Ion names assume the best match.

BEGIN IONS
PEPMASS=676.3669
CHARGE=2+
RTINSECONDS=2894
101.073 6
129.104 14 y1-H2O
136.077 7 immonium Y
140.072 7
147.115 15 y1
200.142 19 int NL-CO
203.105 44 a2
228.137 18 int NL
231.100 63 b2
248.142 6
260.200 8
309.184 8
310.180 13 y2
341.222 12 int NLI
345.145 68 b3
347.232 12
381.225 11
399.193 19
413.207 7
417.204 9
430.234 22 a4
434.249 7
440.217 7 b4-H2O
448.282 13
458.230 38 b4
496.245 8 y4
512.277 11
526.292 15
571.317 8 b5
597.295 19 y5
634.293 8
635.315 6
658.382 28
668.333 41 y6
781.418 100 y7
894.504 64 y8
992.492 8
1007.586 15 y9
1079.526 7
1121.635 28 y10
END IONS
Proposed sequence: TENLILATDAYK 99%
Modifications: none | Formula: C60H98N14O21 | Calculated monoisotopic mass: 1350.7031 Da | Explained intensity: 76% | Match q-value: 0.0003 | Measured neutral mass: 1350.719 Da | Residues whose order the peaks leave open: T1-E2, D9-A10

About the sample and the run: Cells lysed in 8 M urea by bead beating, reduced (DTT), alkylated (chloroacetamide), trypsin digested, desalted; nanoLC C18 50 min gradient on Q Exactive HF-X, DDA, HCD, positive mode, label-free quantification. Sample details: material: bacterial cells; medium: meat simulation medium; time: exponential growth phase. The enzyme used for digestion was trypsin. Mass spectrometer Q Exactive HF-X, fragmentation HCD.